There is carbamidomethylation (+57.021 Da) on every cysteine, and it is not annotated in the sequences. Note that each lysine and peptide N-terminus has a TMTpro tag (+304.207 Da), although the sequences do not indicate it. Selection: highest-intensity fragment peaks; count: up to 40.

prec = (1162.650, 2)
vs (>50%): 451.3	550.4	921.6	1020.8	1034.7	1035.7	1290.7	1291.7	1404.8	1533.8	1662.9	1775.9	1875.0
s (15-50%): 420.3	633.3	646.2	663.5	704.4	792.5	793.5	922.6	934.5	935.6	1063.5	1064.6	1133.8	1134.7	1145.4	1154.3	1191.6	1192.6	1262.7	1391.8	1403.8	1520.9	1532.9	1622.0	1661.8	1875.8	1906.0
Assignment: DVNATEEQVLEEIVK
Confidence: high
Modifications: only the fixed ones; Share of listed intensity explained: 52%; Bond coverage: 12 of 14; Taxon: Rattus norvegicus; Observed mass: 2323.285 Da
Ion assignments: 451.3 -> y1 | 550.4 -> y2 | 663.5 -> y3 | 792.5 -> y4 | 921.6 -> y5 | 1034.7 -> y6 | 1133.8 -> y7 | 420.3 -> b1 | 633.3 -> b3 | 704.4 -> b4 | 934.5 -> b6 | 1063.5 -> b7 | 1191.6 -> b8 | 1290.7 -> b9 | 1403.8 -> b10 | 1532.9 -> b11 | 1661.8 -> b12 | 1262.7 -> a9 | 793.5 -> y4 isotope | 922.6 -> y5 isotope | 935.6 -> b6 isotope | 1064.6 -> b7 isotope

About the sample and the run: The sample was obtained from Rattus norvegicus. Sample conditions: strain: Sprague Dawley; material: supraoptic nucleus (neuronal cell bodies); group: treatments mixed within TMT plex: control and 48 h water deprivation; fraction: 13. For digestion, trypsin was used. Acquisition details: instrument Orbitrap Fusion Lumos, fragmentation CID. Fragment masses are of low resolution, good to about 0.5 m/z.